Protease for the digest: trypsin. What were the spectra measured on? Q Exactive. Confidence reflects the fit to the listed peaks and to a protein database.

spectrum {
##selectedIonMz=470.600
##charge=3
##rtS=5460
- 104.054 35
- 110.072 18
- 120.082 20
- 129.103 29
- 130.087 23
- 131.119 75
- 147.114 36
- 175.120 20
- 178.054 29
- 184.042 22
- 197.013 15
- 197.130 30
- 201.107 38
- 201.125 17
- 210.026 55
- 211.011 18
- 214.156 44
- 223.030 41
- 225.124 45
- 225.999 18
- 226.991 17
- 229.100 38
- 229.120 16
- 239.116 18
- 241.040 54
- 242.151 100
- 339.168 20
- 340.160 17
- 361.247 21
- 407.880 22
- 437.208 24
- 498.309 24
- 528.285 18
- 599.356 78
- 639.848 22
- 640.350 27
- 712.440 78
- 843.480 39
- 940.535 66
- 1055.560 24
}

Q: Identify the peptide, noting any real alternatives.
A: IQIDPMITHTLK [0.99]

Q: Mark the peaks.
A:
242.151 b2
712.440 y6
599.356 y5
940.535 y8
225.124 b2-NH3
214.156 a2
843.480 y7
201.107 internal PM-CO
229.100 internal PM
147.114 y1
104.054 imm M
129.103 y1-H2O
640.350 y11-H2O²⁺ M+1
1055.560 y9
498.309 y4
130.087 y1-NH3
639.848 y11-H2O²⁺
361.247 y3
110.072 imm H
528.285 y9²⁺
239.116 internal TH
201.125 internal ID-CO
229.120 internal ID

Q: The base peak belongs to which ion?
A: You are looking at b2 at m/z 242.151, which corresponds to the first 2 residues (IQ), charge 1+.

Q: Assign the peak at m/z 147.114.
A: Peak at m/z 147.114, assigned y1: the last residue (K), charge 1+.